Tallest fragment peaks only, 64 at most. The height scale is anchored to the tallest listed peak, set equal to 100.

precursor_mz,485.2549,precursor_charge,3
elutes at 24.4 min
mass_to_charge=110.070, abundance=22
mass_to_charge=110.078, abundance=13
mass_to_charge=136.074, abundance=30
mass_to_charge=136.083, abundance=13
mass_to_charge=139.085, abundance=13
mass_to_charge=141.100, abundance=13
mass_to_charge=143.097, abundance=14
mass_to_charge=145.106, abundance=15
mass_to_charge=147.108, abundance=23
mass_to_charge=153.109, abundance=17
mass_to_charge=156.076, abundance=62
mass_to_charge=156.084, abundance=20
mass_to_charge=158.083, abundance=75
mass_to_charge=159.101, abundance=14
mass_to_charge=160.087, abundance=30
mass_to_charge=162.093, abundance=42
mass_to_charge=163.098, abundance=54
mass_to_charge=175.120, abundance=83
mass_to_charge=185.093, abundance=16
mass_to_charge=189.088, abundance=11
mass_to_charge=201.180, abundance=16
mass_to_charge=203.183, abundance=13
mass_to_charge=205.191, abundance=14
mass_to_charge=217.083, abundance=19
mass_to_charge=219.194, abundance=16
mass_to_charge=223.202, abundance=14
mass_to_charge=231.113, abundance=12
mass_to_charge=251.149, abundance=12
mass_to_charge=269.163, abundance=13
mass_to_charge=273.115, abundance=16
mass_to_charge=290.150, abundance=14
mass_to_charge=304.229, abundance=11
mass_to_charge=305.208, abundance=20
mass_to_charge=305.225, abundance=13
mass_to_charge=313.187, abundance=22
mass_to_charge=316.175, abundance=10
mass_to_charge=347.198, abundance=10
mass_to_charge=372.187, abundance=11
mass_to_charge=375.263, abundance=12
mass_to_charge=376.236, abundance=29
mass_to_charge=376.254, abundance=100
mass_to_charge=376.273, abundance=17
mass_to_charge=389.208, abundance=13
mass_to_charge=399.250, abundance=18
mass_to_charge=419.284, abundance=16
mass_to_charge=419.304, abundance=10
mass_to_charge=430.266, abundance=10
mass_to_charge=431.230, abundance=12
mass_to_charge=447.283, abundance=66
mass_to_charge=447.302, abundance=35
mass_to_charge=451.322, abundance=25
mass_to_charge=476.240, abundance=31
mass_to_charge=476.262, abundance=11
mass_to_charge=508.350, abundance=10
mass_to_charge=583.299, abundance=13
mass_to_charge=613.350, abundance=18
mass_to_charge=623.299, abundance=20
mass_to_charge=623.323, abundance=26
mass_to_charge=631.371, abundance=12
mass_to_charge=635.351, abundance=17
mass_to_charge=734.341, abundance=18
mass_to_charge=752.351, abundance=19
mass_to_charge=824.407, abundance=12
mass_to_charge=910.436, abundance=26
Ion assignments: 175.120 y1, 290.150 y2, 389.208 y3, 476.240 y4, 623.323 y5, 752.351 y6, 910.436 y8, 376.254 b1, 447.283 b2, 631.371 b4, 273.115 y2-NH3, 372.187 y3-NH3, 734.341 y6-H2O, 613.350 b4-H2O, 419.284 a2
Peptide: (itraq8)-AAPSAEFSVDR
Chance of being right: 99%
Mods: an iTRAQ 8-plex tag on the N-terminus | Formula: C56[13C]7H100N17[15N]O21 | Monoisotopic mass: 1452.7516 Da | Mass error: -6.0 ppm | Explained intensity: 33% | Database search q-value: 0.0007 | From protein: Spondin-1 (SPON1, A0ABI7XIF1) | Protein positions: 299-309 | Species: Felis catus | Precursor neutral mass: 1452.743 Da

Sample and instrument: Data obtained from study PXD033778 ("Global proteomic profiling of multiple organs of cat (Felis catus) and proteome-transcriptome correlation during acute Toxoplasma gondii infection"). The sample was sourced from Felis catus. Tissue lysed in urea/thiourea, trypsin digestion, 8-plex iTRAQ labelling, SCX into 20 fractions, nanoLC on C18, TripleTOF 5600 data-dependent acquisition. Experimental condition: time: 7 days post-infection. Proteolytic enzyme: trypsin. Source instrument: TripleTOF 5600.